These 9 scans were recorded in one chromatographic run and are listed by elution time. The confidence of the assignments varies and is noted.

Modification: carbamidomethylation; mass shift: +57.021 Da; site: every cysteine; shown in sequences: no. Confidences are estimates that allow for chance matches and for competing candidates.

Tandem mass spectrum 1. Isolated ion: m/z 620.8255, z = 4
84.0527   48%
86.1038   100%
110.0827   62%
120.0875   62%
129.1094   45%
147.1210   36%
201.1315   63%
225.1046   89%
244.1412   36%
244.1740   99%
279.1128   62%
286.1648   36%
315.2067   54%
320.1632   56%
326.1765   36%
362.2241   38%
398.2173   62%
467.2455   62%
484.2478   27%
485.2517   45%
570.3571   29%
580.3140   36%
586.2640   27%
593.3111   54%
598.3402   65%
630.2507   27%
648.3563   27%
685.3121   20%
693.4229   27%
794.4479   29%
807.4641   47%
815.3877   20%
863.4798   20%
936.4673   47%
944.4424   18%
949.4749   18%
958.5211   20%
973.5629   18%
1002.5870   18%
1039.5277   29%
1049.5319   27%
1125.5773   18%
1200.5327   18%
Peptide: LFHSLLTSSATNSALETLFMAPK as its M+1 isotope, weak; or LFHSLLTSSATSNALETLFMAPK as its M+1 isotope, very weak; or LFHSLLTSSATN(+0.98)SALETLFMAPK, very weak
Ions assigned (best match):
244.1740	y2
315.2067	y3
398.2173	b3
467.2455	b4-H2O
485.2517	b4
580.3140	b5-H2O
593.3111	y5
598.3402	b5
693.4229	b6-H2O
794.4479	b7-H2O
807.4641	y7
936.4673	y8
1039.5277	b10-H2O
1049.5319	y9

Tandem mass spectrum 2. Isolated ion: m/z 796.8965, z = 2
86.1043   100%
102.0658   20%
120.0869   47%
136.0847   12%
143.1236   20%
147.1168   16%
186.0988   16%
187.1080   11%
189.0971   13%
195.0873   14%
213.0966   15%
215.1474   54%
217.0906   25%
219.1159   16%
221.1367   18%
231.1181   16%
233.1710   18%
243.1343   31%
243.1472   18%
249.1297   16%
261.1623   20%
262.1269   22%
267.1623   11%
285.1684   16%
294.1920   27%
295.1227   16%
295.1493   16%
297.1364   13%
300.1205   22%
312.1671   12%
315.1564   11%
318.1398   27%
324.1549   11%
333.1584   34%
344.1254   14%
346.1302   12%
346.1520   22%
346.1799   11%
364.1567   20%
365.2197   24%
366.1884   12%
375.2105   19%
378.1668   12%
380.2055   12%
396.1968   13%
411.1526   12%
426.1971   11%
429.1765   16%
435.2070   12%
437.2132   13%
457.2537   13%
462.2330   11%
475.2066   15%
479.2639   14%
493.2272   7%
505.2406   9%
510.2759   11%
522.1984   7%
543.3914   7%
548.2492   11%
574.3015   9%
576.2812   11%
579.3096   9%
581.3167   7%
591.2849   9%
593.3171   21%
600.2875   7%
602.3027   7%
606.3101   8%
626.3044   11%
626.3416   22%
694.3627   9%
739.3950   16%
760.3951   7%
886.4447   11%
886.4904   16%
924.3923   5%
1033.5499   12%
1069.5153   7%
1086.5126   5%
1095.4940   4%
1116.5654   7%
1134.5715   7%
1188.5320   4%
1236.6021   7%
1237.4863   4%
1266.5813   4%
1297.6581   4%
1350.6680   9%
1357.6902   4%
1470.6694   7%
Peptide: IETDTFFLFNAFK, very strong
PTMs: none
Matched intensity: 19%
Bonds covered: 10 of 12
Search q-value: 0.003
Order not fixed by the main ion series: I1-E2, T3-D4
Ions assigned:
147.1168	y1
215.1474	a2
243.1343	b2
294.1920	y2
365.2197	y3
462.2330	y4-NH3
479.2639	y4
626.3416	y5
739.3950	y6
886.4904	y7
1033.5499	y8
1116.5654	y9-H2O
1134.5715	y9
1350.6680	y11

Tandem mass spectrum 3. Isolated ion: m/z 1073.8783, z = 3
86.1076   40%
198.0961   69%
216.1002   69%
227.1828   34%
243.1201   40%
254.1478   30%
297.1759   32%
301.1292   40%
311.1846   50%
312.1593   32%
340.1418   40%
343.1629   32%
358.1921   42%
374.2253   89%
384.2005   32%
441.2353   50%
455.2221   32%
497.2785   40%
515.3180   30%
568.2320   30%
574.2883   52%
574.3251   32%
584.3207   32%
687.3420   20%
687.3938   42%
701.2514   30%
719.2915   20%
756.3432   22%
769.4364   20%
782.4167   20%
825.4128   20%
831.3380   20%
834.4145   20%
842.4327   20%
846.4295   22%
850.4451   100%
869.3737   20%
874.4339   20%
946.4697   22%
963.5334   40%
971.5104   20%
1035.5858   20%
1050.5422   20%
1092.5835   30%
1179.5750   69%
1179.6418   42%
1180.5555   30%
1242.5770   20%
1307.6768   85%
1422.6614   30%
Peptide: SVNTLLGLANDINQNLDDKSEIYIAEAGAR as its M+2 isotope, weak; or SVNTLLGLANDINQN(+0.98)LDDKSEIYIAEAGAR as its M+1 isotope, very weak; or SVNTLLGIANDINQNLDDKSEIYIAEAGAR as its M+2 isotope, very weak; or SVNTLLGLANDIN(+0.98)QNLDDKSEIYIAEAGAR as its M+1 isotope, very weak
Ions assigned (best match):
243.1201	y5-H2O++
343.1629	NDI internal
374.2253	y4
384.2005	b4-H2O
497.2785	b5-H2O
574.2883	y6
687.3938	y7
850.4451	y8
874.4339	y16-NH3++
946.4697	y9-NH3
963.5334	y9
1092.5835	y10
1179.5750	y11
1307.6768	y12
1422.6614	b26++

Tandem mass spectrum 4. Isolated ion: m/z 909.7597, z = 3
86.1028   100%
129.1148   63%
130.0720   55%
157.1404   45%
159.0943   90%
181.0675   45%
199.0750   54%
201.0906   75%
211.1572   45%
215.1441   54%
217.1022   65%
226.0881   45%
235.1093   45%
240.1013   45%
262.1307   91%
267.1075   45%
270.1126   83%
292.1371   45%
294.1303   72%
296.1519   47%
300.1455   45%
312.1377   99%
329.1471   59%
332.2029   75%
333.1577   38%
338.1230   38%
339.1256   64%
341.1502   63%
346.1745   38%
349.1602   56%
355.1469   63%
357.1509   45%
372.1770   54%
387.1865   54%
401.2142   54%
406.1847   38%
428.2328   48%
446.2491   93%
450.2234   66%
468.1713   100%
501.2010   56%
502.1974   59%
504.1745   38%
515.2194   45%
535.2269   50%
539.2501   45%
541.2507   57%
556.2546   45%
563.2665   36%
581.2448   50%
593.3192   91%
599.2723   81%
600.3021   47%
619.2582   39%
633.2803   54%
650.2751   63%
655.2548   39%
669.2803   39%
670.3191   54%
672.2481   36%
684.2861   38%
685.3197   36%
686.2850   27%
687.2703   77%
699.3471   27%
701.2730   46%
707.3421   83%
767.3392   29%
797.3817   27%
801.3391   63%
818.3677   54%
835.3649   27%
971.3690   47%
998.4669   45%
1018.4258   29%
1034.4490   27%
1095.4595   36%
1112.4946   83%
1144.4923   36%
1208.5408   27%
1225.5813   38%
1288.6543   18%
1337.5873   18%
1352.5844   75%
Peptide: ESASEIALNWAEAEINYQNFNNAK as its M+1 isotope, moderate; or ESASEIALN(+0.98)WAEAEINYQNFNNAK, very weak
The 1 Da shift has two readings: isotope or deamidation.
Ions assigned (best match):
159.0943	immonium W
199.0750	b2-H2O
270.1126	b3-H2O
332.2029	y3
357.1509	b4-H2O
446.2491	y4
501.2010	NWAE internal
502.1974	NWAE internal 13C
504.1745	b5
593.3192	y5
599.2723	b6-H2O
670.3191	b7-H2O
707.3421	y6
818.3677	y7-NH3
998.4669	y8
1095.4595	y9-NH3
1112.4946	y9
1208.5408	y10-NH3
1225.5813	y10
1337.5873	y11-NH3

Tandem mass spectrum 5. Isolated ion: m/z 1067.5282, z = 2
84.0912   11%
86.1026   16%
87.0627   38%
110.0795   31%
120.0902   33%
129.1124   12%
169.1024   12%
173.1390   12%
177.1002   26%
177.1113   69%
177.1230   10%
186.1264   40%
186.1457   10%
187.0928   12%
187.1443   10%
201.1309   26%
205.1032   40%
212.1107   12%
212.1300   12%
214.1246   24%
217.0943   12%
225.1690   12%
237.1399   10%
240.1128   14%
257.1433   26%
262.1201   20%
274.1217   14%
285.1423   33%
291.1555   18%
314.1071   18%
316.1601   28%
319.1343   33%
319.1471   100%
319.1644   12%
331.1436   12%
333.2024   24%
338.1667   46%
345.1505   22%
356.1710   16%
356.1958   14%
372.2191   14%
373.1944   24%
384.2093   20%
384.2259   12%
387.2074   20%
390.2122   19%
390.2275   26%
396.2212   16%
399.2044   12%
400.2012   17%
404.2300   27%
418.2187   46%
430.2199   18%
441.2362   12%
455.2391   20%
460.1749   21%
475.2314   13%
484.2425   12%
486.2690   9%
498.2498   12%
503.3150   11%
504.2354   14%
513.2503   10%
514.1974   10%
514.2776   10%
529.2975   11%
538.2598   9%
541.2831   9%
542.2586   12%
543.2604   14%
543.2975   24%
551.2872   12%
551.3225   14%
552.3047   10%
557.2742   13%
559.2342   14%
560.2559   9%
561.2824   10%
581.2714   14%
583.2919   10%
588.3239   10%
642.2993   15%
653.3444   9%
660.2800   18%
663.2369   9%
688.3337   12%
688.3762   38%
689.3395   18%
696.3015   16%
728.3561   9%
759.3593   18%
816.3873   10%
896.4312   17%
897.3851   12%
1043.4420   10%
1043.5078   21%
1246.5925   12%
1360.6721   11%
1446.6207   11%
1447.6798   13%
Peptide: GFNVIGVSIDSEQ(+0.98)VHFAWK, weak; or GFNVIGVSIDSEQVHFAWK as its M+1 isotope, very weak
The 1 Da shift has two readings: isotope or deamidation.
Ions assigned (best match):
177.1002	a2
187.0928	b2-H2O
205.1032	b2
291.1555	a3
316.1601	y2-NH3
319.1343	b3
333.2024	y2
356.1710	HFA internal
384.2093	VHF internal
384.2259	NVIG internal
387.2074	y3-NH3
400.2012	b4-H2O
404.2300	y3
418.2187	b4
513.2503	Q(+0.98)VHF internal
514.2776	b5-NH3
542.2586	HFAW internal
551.2872	y4
588.3239	b6
688.3762	y5
1360.6721	y11
1447.6798	y12

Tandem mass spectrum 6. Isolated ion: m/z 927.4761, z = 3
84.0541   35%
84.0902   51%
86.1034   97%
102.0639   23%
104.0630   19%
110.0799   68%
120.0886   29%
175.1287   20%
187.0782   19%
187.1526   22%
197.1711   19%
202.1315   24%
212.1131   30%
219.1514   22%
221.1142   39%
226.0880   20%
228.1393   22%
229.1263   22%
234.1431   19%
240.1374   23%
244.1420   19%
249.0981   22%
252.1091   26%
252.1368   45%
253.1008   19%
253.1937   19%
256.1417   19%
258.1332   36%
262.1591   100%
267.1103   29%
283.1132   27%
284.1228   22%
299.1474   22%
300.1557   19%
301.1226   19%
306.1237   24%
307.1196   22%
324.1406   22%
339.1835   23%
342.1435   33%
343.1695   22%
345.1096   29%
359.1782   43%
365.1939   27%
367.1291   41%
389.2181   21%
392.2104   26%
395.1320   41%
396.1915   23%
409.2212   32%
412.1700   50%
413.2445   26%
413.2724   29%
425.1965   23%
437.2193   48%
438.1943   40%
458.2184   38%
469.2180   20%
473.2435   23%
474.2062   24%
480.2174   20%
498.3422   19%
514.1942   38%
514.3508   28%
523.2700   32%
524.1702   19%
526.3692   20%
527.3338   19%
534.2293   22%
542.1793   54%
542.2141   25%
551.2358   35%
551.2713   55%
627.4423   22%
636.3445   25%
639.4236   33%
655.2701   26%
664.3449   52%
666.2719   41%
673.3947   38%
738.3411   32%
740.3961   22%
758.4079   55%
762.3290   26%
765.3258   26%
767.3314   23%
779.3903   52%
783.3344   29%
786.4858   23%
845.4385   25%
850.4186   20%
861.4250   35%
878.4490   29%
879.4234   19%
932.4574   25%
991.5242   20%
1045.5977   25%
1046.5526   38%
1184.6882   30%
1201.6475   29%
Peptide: DAINHSLNMDILRPVSEPFAANGGLK as its M+1 isotope, weak; or DAINHSLNMDILRPVSEPFAAN(+0.98)GGLK, very weak; or FSSTQSELDIVLGGGIAKGGLYLVGGSPG as its M+1 isotope, very weak
Ions assigned (best match):
187.0782	b2
300.1557	b3
389.2181	y8++
396.1915	b4-H2O
523.2700	a5
534.2293	b5-NH3
551.2713	b5
845.4385	b15++

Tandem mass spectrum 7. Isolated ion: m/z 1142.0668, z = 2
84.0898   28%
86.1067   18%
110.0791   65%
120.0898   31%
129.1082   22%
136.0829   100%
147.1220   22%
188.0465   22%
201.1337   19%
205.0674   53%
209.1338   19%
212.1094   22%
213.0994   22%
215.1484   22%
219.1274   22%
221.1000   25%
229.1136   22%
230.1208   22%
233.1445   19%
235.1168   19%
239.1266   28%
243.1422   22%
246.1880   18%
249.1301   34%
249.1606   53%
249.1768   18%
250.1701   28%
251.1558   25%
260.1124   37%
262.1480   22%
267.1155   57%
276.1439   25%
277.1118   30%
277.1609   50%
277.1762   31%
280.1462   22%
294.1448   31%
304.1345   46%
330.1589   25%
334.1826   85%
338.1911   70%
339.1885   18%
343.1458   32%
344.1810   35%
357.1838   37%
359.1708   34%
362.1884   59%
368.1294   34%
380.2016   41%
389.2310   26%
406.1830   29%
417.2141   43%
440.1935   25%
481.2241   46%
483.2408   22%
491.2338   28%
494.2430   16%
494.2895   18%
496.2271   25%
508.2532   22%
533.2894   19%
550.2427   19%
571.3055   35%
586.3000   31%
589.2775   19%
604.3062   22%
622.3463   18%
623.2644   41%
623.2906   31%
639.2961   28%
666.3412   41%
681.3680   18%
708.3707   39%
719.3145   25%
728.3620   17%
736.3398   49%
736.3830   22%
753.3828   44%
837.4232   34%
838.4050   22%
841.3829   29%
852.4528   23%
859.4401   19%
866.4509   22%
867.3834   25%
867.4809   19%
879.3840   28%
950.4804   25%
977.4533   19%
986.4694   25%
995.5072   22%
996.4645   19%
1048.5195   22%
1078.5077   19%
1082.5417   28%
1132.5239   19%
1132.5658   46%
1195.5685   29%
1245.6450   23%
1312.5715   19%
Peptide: LYGM(+15.99)VTLDQIHEIMQTFVK as its M+1 isotope, weak; or LYGM(+15.99)VTLDQ(+0.98)IHEIMQTFVK, very weak
The 1 Da shift has two readings: isotope or deamidation.
Ions assigned (best match):
249.1606	a2
494.2895	y4
622.3463	y5
753.3828	y6
995.5072	y8
1132.5658	y9
1245.6450	y10

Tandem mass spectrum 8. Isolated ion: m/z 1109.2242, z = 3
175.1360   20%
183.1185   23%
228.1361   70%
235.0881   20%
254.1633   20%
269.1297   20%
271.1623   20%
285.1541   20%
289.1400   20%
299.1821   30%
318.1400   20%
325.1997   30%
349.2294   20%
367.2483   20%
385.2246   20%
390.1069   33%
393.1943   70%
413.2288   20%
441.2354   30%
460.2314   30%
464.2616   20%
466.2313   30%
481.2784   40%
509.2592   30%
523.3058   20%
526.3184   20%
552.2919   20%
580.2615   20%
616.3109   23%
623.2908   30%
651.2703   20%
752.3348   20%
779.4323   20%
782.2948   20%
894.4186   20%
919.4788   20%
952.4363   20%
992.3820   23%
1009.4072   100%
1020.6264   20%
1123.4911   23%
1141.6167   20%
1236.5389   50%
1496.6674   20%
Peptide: INAIGGLNALKPDGAFYLFINIGGLCGGDSMR as its M+1 isotope, weak; or INAIGGLN(+0.98)ALKPDGAFYLFINIGGLCGGDSMR, very weak
The 1 Da shift has two readings: isotope or deamidation.
Ions assigned (best match):
228.1361	b2
285.1541	GLN internal
289.1400	y2-NH3
299.1821	b3
390.1069	CGGD internal
393.1943	y3
509.2592	b6-NH3
526.3184	b6
782.2948	y7
952.4363	y9
992.3820	y10-NH3
1009.4072	y10
1236.5389	y12
1496.6674	y14

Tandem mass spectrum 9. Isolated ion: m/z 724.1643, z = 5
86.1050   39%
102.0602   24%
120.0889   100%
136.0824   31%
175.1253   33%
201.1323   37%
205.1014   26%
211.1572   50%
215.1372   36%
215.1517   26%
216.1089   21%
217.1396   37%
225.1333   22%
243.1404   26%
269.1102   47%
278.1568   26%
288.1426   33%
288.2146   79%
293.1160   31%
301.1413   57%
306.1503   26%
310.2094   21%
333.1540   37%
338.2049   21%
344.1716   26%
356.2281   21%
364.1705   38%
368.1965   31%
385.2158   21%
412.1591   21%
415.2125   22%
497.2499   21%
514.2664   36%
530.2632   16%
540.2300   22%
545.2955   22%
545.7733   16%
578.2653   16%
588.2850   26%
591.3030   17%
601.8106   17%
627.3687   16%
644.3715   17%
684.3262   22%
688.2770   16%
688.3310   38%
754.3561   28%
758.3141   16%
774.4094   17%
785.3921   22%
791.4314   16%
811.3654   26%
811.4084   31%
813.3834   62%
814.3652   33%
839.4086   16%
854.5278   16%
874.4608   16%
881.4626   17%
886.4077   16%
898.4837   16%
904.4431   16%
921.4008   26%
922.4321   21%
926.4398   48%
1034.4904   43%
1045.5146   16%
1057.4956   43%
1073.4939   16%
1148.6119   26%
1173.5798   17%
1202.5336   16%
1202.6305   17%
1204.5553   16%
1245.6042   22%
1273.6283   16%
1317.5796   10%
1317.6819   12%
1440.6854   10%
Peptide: ELIFGTPFPSDLRDEIFQAYEILSQQYHMK as its M+1 isotope, moderate; or ELIFGTPFPSDLRDEIFQAYEILSQ(+0.98)QYHMK, very weak; or ELIFGTPFPSDLRDEIFQAYEILSQQ(+0.98)YHMK, very weak
The 1 Da shift has two readings: isotope or deamidation.
Ions assigned (best match):
215.1372	a2
243.1404	b2
278.1568	y2
338.2049	b3-H2O
356.2281	b3
415.2125	y3
578.2653	y4
811.4084	y13-NH3++
904.4431	y22+++
921.4008	y7
1034.4904	y8
1204.5553	b11
1317.6819	b12

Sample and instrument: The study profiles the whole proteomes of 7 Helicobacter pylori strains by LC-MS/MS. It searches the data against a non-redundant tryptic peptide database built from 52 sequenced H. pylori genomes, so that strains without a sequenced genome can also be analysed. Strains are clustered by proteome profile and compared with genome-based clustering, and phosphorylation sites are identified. Recorded for this sample: organism: Helicobacter pylori. The digestion used trypsin.